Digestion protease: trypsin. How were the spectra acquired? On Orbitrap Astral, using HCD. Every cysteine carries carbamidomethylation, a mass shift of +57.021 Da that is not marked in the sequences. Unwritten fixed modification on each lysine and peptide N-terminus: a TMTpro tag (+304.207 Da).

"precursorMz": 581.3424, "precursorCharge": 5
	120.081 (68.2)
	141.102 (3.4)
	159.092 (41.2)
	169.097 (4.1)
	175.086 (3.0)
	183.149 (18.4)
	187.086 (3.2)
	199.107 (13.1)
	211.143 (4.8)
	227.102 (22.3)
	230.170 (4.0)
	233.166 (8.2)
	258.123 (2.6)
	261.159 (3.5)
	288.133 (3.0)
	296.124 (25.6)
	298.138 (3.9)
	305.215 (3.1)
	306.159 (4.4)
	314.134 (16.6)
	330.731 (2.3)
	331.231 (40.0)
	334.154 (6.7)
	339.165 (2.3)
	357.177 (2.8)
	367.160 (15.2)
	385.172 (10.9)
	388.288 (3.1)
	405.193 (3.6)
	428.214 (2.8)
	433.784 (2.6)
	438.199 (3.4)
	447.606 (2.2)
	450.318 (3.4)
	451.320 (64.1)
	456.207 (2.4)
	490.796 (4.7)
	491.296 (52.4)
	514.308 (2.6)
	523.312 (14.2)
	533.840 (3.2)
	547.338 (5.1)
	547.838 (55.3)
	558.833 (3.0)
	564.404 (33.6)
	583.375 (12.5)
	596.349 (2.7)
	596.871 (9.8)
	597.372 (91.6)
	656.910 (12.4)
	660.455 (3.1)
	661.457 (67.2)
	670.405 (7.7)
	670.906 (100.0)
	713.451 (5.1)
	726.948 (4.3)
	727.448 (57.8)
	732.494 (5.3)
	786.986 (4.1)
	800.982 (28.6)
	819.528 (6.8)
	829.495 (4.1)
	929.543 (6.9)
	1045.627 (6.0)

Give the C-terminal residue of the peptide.
K, that is, lysine.

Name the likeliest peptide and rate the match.
* KEDLVFIFWAPESAPLK, 0.99

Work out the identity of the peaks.
y1 = 451.320, y2 = 564.404, y3 = 661.457, y3(2+) = 331.231, y4 = 732.494, y5 = 819.528, y7 = 1045.627, y7(2+) = 523.312, y8(2+) = 558.833, b2(2+) = 433.784, b3(2+) = 491.296, b4(2+) = 547.838, b5(2+) = 597.372, b6(2+) = 670.906, b7(2+) = 727.448, b8(2+) = 800.982, b10(2+) = 929.543, y7-H2O(2+) = 514.308, internal AP-CO = 141.102, internal AP = 169.097, internal PL-CO = 183.149, internal PE-CO = 199.107, internal PL = 211.143, internal PE = 227.102, internal FI-CO = 233.166, internal WA = 258.123, internal FI = 261.159, internal PES-H2O = 296.124, internal APE = 298.138, internal FW-CO = 306.159, internal PES = 314.134, internal FW = 334.154, internal APES = 385.172, internal FWA = 405.193, immonium F = 120.081, immonium W = 159.092, whole tag = 305.215

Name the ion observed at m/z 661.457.
At m/z 661.457 the ion is y3, which denotes the last 3 residues (PLK), charge 1+.